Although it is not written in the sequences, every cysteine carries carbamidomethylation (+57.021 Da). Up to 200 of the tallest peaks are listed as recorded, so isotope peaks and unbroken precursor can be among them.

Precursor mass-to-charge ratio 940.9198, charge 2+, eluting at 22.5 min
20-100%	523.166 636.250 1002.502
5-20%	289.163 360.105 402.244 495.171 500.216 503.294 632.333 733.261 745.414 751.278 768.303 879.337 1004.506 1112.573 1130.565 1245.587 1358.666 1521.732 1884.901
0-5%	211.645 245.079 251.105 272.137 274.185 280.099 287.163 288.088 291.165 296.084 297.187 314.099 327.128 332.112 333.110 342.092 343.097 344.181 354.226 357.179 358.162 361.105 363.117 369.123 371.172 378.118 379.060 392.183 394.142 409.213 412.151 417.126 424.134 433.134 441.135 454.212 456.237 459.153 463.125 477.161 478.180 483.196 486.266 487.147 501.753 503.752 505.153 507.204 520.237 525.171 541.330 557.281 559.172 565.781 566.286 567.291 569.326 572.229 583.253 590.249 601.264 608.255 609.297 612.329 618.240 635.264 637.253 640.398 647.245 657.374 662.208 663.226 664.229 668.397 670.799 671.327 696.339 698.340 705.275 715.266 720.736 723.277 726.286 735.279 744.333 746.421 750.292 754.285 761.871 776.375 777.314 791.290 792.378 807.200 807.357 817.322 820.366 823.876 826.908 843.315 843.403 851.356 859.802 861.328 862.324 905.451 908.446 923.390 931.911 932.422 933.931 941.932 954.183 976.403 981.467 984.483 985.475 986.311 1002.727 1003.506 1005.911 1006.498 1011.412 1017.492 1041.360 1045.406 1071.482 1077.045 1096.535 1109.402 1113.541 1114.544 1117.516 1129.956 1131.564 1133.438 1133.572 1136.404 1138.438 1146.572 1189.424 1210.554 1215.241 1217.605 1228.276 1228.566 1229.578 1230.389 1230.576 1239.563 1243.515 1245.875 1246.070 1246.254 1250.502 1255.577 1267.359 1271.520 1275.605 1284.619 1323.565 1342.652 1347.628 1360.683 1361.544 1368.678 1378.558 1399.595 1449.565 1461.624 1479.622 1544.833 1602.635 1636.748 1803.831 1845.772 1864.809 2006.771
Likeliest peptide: [Formyl]-TDDYLDQPCLETINR [fairly confident, 90%]
Modifications: formylation on the N-terminus | Elemental formula: C78H121N21O31S | Theoretical neutral mass: 1879.8258 Da | Share of listed intensity explained: 80% | Backbone bonds with an ion: 12 of 14 | Protein: Rab GDP dissociation inhibitor alpha (Gdi1, P50396) | Residues whose order the peaks leave open: T1-D2, N14-R15
Peak labels: {"245.079": "b2", "272.137": "y2-NH3", "289.163": "y2", "332.112": "a3", "342.092": "b3-H2O", "344.181": "LET internal", "357.179": "LDQ internal", "360.105": "b3", "361.105": "b3 isotope", "371.172": "PCL internal", "392.183": "DYL internal", "402.244": "y3", "486.266": "y4-NH3", "495.171": "a4", "500.216": "PCLE internal", "501.753": "y8²⁺", "503.294": "y4", "505.153": "b4-H2O", "507.204": "DDYL internal", "520.237": "YLDQ internal", "523.166": "b4", "557.281": "y9-NH3²⁺", "565.781": "y9²⁺", "566.286": "y9²⁺ isotope", "601.264": "PCLET internal", "608.255": "a5", "618.240": "b5-H2O", "632.333": "y5", "636.250": "b5", "637.253": "b5 isotope", "671.327": "y11-NH3²⁺", "723.277": "a6", "733.261": "b6-H2O", "745.414": "y6", "746.421": "y6 isotope", "751.278": "b6", "861.328": "b7-H2O", "862.324": "b7-H2O isotope", "879.337": "b7", "905.451": "y7", "931.911": "precursor-H2O²⁺", "976.403": "b8", "984.483": "y8-H2O", "985.475": "y8-NH3", "1002.502": "y8", "1003.506": "y8 isotope", "1113.541": "y9-NH3", "1114.544": "y9-NH3 isotope", "1130.565": "y9", "1131.564": "y9 isotope", "1136.404": "b9", "1228.566": "y10-NH3", "1229.578": "y10-NH3 isotope", "1230.576": "y10-NH3 2nd isotope", "1245.587": "y10", "1358.666": "y11", "1361.544": "b11-NH3", "1378.558": "b11", "1521.732": "y12", "1636.748": "y13"}

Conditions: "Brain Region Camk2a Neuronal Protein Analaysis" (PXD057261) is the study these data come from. Sample from Mus musculus. Brain tissue sonicated in urea/SDS lysis buffer, lipid and nucleic acid removal, pre-clearing, enrichment of azide-labelled proteins on DBCO agarose beads, digestion, desalting; nanoElute C18 25 cm, 32 min gradient, timsTOF Pro DDA-PASEF. Sample conditions: extract: BONCAT-labelled protein enrichment (DBCO beads). Digest: trypsin. Acquisition was done on timsTOF Pro.